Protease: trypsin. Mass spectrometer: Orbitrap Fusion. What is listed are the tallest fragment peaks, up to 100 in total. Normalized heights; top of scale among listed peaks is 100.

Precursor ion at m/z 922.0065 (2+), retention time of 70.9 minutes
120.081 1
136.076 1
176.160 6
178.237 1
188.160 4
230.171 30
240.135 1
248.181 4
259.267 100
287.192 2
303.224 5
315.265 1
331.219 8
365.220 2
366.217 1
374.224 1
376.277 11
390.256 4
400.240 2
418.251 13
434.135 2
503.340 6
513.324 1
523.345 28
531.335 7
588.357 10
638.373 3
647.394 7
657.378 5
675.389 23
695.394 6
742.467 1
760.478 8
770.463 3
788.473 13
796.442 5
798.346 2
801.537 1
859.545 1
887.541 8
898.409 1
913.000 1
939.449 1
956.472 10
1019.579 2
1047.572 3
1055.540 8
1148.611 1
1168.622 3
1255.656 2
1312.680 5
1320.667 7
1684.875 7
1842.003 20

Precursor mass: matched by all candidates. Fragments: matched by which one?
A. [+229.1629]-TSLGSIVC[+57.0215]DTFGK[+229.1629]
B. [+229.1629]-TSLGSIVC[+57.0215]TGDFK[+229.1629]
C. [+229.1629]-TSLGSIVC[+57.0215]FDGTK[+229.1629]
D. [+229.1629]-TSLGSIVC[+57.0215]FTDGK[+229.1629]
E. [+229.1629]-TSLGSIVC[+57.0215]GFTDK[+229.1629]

B, which is [+229.1629]-TSLGSIVC[+57.0215]TGDFK[+229.1629]. Ion matches (b and y): 15 for A, 20 for B, 15 for C, 15 for D and 15 for E.

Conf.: very strong, 99%
Fragment ions:
  376.277 y1
  523.345 y2
  638.373 y3
  695.394 y4
  796.442 y5
  956.472 y6
  1055.540 y7
  1168.622 y8
  1255.656 y9
  1312.680 y10
  331.219 b1
  418.251 b2
  531.335 b3
  588.357 b4
  675.389 b5
  788.473 b6
  887.541 b7
  1047.572 b8
  1148.611 b9
  1320.667 b11
  939.449 y6-17
  400.240 b2-18
  513.324 b3-18
  657.378 b5-18
  770.463 b6-18
  303.224 a1
  390.256 a2
  503.340 a3
  647.394 a5
  760.478 a6
  859.545 a7
  1019.579 a8
  913.000 p-18(2+)
  434.135 internal C[+57.0215]TGD
  120.081 imm F
  230.171 whole tag